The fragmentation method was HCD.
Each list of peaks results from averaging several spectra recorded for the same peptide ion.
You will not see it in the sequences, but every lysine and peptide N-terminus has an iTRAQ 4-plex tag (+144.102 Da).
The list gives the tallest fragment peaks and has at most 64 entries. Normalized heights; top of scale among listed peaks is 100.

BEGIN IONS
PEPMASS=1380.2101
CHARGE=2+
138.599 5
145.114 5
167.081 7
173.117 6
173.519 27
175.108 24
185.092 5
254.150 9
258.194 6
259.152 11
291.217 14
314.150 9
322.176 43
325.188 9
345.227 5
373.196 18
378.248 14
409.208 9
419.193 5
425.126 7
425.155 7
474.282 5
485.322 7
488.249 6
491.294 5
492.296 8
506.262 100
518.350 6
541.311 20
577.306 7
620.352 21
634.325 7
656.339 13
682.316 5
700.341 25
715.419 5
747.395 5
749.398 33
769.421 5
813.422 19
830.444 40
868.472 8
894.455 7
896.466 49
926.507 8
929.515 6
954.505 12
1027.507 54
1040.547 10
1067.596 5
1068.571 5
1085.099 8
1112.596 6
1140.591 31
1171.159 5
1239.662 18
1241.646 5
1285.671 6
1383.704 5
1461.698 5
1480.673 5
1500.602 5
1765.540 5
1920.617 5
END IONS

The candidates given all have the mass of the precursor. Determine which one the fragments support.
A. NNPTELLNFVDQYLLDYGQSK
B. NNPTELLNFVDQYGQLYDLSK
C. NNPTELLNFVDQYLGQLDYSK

C, namely NNPTELLNFVDQYLGQLDYSK.

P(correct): 0.99
Fragment ions:
259.152 b1
291.217 y1
373.196 b2
378.248 y2
541.311 y3
656.339 y4
700.341 b5
769.421 y5
813.422 b6
926.507 b7
954.505 y7
1040.547 b8
1067.596 y8
1383.704 b11-18